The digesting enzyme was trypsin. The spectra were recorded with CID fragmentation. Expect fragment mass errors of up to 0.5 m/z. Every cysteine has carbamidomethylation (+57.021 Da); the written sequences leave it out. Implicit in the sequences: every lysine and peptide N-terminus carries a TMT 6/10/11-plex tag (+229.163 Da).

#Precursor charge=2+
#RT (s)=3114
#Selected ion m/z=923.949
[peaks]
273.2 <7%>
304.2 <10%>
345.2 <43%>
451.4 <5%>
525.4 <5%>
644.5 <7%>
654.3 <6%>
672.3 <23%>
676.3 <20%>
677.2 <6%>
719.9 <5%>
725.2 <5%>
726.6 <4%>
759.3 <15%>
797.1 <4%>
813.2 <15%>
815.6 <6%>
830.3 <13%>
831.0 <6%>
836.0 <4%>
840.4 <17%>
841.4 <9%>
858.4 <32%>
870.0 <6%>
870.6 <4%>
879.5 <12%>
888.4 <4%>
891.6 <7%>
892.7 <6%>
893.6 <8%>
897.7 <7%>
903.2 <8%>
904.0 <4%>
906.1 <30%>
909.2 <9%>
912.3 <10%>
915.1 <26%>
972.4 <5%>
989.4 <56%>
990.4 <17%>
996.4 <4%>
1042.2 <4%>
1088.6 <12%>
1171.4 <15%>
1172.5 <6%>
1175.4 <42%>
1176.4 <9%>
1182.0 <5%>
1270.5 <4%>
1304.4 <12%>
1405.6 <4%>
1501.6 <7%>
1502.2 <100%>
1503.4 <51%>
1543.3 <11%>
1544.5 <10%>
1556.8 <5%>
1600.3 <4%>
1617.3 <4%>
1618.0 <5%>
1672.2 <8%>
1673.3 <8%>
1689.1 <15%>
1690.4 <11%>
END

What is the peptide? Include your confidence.
DPTESVPSEVSGEER
Reliability: secure

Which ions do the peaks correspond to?
1502.2 = y14, 989.4 = y9, 345.2 = b1, 1175.4 = y11, 858.4 = b6, 915.1 = prec-H2O 2+, 672.3 = b4, 676.3 = y6, 990.4 = y9 M+1, 840.4 = b6-H2O, 1171.4 = b9, 759.3 = b5, 830.3 = a6, 1088.6 = y10, 1304.4 = y12, 304.2 = y2, 841.4 = b6-H2O M+1, 1176.4 = y11 M+1, 654.3 = b4-H2O, 1172.5 = b9 M+1, 677.2 = y6 M+1, 972.4 = y9-NH3, 1270.5 = b10, 1405.6 = y13

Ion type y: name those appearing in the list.
y2, y6, y9, y10, y11, y12, y13 and y14.

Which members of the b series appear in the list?
b1, b4, b5, b6, b9 and b10.

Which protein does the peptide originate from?
Microtubule-associated tumor suppressor candidate 2 homolog (Mtus2, Q3UHD3, Mus musculus), residues 431 to 445.

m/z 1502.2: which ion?
The identity of the m/z 1502.2 peak is y14: the last 14 residues (PTESVPSEVSGEER), charge 1+.